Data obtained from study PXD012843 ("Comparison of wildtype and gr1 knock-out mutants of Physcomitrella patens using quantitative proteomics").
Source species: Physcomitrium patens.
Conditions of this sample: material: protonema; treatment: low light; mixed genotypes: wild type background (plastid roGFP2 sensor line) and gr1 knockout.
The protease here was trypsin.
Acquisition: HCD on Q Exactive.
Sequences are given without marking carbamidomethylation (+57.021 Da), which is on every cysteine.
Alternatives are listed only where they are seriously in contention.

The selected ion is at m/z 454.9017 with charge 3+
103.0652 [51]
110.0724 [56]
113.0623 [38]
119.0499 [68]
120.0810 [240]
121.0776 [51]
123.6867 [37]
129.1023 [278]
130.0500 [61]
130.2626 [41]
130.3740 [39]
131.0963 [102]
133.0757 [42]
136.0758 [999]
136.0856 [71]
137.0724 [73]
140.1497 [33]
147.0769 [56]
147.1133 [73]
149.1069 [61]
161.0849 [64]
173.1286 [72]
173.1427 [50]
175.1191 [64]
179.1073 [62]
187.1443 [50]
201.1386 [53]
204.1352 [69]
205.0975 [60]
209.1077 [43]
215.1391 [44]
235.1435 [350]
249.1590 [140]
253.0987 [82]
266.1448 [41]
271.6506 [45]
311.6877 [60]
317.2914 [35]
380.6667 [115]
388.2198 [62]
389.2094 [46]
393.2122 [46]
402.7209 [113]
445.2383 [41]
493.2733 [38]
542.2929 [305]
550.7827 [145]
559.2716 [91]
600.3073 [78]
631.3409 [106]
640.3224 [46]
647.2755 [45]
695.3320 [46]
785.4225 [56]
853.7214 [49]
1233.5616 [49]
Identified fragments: y1 at 147.1133, y2 at 204.1352, y4 at 388.2198, y5 at 445.2383, y6 at 542.2929, y6^2 at 271.6506, y8 at 785.4225, y8^2 at 393.2122, y10^2 at 493.2733, y11^2 at 550.7827, y12^2 at 600.3073, y1-18 at 129.1023, a2 at 235.1435, imm. Y at 136.0758
Call: YVDSLKDPGPSGK, 0.99
Modifications: none
Theoretical neutral mass: 1361.6827 Da
Matched intensity: 48%
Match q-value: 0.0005
From protein: fructose-bisphosphatase (LOC112285065, A9T230)
Protein's organism: Physcomitrium patens
Stretches of unproven order: S4-L5, K6-D7, P10-S11